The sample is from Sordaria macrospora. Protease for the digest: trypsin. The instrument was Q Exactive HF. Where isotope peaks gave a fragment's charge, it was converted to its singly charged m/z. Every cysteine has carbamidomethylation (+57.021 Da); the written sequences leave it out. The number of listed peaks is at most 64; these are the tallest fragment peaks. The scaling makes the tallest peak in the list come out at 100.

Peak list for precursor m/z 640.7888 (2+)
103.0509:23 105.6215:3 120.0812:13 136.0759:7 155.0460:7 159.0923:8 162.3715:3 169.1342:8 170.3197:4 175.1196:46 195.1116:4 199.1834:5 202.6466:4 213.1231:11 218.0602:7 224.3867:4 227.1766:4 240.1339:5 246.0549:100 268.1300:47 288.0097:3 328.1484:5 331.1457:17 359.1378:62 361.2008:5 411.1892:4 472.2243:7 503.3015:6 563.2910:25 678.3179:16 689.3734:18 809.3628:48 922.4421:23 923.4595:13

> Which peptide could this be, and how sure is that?
[Formyl]-GCLLMDTTWR
P(correct): 90%

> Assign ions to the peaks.
175.1196 (y1); 361.2008 (y2); 563.2910 (y4); 678.3179 (y5); 809.3628 (y6); 922.4421 (y7); 246.0549 (b2); 359.1378 (b3); 472.2243 (b4); 218.0602 (a2); 331.1457 (a3); 227.1766 (int LL); 159.0923 (Imm-W)